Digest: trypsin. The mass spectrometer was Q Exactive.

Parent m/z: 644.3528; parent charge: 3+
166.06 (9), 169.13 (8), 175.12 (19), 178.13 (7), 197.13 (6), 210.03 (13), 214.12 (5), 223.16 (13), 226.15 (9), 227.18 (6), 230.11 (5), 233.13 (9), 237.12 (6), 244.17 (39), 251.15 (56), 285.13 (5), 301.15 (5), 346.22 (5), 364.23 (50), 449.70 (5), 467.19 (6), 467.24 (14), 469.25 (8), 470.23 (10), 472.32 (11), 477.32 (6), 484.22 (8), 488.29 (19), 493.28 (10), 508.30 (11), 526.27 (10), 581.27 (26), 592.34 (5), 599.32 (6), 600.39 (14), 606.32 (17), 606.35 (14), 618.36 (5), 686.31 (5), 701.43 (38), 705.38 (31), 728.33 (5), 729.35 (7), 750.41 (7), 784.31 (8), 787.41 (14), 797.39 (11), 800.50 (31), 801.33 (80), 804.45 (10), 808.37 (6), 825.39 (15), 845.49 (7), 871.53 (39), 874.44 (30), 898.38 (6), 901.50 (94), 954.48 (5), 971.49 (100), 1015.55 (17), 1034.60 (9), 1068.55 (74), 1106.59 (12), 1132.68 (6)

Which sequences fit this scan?
1. LHIIEVGTPPSGNQPFPK - confident

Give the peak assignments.
y9 971.49, y10 1068.55, b2 251.15, b3 364.23, y2 244.17, y8 874.44, int(PPSGNQ) 581.27, y4 488.29, y7 787.41, a2 223.16, y10-NH3 2+ 526.27, int(HIIE) 493.28, y2-H2O 226.15, int(PSGNQ) 484.22, b8-H2O 845.49, b4 477.32, y5-NH3 599.32, b3-H2O 346.22, y9-NH3 954.48

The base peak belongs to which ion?
m/z 971.49: y9, the last 9 residues (PSGNQPFPK), charge 1+.

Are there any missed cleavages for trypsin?
Zero.

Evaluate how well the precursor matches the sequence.
Compared with the calculated m/z (644.3510), the error amounts to +2.8 ppm.